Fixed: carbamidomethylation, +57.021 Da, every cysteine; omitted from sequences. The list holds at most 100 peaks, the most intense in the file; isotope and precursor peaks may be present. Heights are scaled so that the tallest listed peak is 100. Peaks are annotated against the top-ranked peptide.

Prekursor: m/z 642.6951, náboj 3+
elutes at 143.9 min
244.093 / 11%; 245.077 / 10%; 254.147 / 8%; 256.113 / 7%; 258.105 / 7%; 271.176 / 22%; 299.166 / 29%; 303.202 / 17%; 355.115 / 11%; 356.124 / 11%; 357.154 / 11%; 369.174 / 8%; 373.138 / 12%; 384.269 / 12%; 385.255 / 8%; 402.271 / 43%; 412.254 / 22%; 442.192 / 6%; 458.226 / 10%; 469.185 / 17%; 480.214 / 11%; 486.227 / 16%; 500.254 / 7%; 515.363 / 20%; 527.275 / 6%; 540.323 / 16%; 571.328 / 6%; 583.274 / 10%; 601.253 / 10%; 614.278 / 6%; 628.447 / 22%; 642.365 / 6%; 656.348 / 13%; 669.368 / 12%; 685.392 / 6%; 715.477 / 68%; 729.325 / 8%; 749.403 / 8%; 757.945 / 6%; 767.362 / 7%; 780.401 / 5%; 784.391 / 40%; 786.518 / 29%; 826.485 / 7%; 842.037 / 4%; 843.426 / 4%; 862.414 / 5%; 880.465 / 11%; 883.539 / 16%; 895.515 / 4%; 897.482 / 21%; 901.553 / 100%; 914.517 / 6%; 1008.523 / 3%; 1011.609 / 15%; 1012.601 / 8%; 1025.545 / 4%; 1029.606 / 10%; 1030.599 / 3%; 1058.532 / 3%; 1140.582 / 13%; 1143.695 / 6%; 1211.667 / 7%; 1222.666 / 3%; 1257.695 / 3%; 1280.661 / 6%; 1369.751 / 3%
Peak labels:
303.202	y3 +GVK
402.271	y4 +V
515.363	y5 +I
628.447	y6 +L
715.477	y7 +S
786.518	y8 +A
901.553	y9 +D
1029.606	y10 +Q
1257.695	y12 +DI
299.166	b4
412.254	b5 +I
540.323	b6 +Q
669.368	b7 +E
784.391	b8 +D
897.482	b9 +I
1025.545	b10 +Q
1140.582	b11 +D
385.255	y4-17
883.539	y9-18
1011.609	y10-18
1369.751	y13-17
749.403	y14-17(2+)
767.362	b8-17
880.465	b9-17
1008.523	b10-17
245.077	internal-ED
373.138	internal-QED
486.227	internal-IQED
Likeliest peptide: AGGIIQEDIQDASLIVGVK (prob. 0.99)
Modifications: none; Chemical formula: C84H144N22O29; Precursor error: +8.6 ppm; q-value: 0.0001

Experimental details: The specimen is from Xenopus laevis. Experimental condition: material: chromatin immunoprecipitate from sperm nuclei replicated in egg extract; extract: formaldehyde cross-linked chromatin immunoprecipitation, in-gel tryptic digest. For digestion, trypsin was used. Which instrument? TripleTOF 4600.